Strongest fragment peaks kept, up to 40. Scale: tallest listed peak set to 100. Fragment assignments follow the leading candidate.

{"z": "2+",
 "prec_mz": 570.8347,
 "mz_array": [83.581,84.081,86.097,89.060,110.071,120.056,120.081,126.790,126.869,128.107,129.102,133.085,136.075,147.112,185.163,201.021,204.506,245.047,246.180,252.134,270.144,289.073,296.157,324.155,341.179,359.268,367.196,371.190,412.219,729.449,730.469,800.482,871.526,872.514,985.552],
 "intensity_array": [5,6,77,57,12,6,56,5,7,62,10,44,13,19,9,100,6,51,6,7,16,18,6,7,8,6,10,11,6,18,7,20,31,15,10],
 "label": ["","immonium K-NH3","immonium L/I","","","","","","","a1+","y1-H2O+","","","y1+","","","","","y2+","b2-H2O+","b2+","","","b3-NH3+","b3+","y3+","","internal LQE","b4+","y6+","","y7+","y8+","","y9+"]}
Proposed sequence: [+42.0106]-INAALQELVK
Est. probability: 0.80
Precursor neutral mass: 1139.655 Da

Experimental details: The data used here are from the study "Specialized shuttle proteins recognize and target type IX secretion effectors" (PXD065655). This sample is of Flavobacterium johnsoniae origin. Protease for the digest: trypsin. The mass spectrometer used for acquisition was Q Exactive Plus. Processing: isotope clusters collapsed and converted to charge 1; other peaks left as measured.